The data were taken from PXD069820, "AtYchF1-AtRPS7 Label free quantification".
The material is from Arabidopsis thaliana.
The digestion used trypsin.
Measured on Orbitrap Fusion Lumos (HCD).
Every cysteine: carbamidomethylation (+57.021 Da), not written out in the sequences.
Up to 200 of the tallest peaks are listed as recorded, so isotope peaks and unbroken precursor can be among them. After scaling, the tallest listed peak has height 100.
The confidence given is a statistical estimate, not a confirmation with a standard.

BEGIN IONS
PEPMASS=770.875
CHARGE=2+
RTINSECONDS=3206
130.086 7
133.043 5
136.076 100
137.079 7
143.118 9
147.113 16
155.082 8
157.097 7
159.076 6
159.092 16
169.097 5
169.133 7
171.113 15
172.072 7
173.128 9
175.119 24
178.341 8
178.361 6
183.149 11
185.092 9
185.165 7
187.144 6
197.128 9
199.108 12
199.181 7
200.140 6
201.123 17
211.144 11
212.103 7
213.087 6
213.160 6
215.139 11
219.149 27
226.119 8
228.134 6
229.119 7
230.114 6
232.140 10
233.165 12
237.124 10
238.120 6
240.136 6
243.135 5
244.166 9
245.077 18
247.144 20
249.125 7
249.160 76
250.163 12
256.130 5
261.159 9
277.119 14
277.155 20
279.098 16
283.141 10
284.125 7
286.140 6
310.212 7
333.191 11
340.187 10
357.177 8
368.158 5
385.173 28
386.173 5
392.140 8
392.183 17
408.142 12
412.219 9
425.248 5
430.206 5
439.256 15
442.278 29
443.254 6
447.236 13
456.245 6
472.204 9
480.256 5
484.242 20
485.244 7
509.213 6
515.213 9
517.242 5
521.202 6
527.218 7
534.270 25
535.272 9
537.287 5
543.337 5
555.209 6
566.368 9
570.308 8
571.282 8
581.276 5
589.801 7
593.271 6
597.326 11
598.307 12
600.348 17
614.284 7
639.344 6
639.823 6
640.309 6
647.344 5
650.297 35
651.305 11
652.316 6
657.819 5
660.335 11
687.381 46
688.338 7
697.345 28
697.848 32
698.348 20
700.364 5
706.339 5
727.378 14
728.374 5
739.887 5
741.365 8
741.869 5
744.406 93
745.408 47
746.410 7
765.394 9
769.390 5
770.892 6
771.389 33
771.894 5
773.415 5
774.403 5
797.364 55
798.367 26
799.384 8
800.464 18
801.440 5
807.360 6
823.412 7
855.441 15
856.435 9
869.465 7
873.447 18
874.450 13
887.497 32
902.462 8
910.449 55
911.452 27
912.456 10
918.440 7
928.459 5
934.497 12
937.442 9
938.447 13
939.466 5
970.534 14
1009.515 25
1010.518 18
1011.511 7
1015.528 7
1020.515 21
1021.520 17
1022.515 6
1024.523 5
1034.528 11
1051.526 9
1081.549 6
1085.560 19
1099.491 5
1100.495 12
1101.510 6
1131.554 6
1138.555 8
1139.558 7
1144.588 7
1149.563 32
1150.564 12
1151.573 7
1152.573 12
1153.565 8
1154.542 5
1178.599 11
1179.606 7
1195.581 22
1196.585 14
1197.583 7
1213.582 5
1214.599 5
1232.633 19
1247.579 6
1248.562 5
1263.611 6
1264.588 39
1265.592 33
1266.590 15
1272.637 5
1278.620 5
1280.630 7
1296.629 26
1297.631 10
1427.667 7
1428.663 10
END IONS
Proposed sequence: IYDEFEPLSNWK - 90%
Chemical formula: C73H101N15O22
Matched intensity: 31%
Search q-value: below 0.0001
Measured neutral mass: 1539.735 Da
Annotation: 130.086 = y1-NH3+ | 136.076 = imm. Y | 137.079 = imm. Y isotope | 147.113 = y1+ | 159.092 = imm. W | 249.160 = a2+ | 250.163 = a2+ isotope | 277.155 = b2+ | 333.191 = y2+ | 340.187 = int EPL | 392.183 = b3+ | 408.142 = int YDE | 412.219 = int PLSN | 430.206 = y3-NH3+ | 447.236 = y3+ | 517.242 = y4-NH3+ | 534.270 = y4+ | 535.272 = y4+ isotope | 555.209 = int YDEF | 647.344 = y5+ | 727.378 = y6-NH3+ | 744.406 = y6+ | 745.408 = y6+ isotope | 746.410 = y6+ 2nd isotope | 855.441 = y7-H2O+ | 873.447 = y7+ | 874.450 = y7+ isotope | 1020.515 = y8+ | 1021.520 = y8+ isotope | 1022.515 = y8+ 2nd isotope | 1131.554 = y9-H2O+ | 1149.563 = y9+ | 1150.564 = y9+ isotope | 1151.573 = y9+ 2nd isotope | 1264.588 = y10+ | 1265.592 = y10+ isotope | 1266.590 = y10+ 2nd isotope | 1427.667 = y11+ | 1428.663 = y11+ isotope